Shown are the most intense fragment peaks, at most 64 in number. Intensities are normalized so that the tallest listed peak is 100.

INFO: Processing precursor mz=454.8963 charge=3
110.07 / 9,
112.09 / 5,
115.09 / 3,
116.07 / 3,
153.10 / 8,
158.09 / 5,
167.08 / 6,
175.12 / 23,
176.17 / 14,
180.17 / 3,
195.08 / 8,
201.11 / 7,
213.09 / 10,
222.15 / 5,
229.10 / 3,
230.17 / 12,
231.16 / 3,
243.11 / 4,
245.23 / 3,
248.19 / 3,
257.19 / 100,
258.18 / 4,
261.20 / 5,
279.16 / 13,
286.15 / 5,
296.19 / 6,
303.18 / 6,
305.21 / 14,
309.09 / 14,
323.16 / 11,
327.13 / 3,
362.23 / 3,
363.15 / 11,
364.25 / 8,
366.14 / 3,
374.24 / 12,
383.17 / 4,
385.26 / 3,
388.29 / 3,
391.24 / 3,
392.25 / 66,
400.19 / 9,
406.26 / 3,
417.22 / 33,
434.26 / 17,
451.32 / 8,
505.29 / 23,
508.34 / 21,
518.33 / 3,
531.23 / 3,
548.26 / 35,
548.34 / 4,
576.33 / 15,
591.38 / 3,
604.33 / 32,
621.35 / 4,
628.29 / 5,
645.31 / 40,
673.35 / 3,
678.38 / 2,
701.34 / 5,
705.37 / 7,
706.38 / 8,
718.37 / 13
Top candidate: (tmtpro)-SPDNPMNQR - secure, 99%
Mods: a TMTpro tag on the N-terminus
Molecular formula: C49[13C]7H92N16[15N]2O19S
Theoretical neutral mass: 1361.6682 Da
Share of listed intensity explained: 49%
Backbone bonds with an ion: 7 of 8
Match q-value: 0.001
Protein match: Coiled-coil domain-containing protein 124 (CCDC124, Q96CT7)
Precursor neutral mass: 1361.667 Da
Order not fixed by the main ion series: P2-D3
Explained peaks:
immonium R-NH3 112.09
y1-NH3 158.09
y1 175.12
internal-PM-CO 201.11
internal-PD 213.09
internal-PM 229.10
internal-NQ 243.11
y2-NH3 286.15
y2 303.18
whole tag 305.21
y5²⁺ 323.16
internal-PDN 327.13
a1 364.25
b1 392.25
y3-NH3 400.19
y3 417.22
y4-NH3 531.23
y4 548.26
a3 576.33
b3 604.33
y5-NH3 628.29
y5 645.31
b4-NH3 701.34
b4 718.37

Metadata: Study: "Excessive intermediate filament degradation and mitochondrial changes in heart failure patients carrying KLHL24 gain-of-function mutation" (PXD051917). organism=Homo sapiens. Digestion: trypsin. MS2 spectra: HCD, acquired on Orbitrap Exploris 480.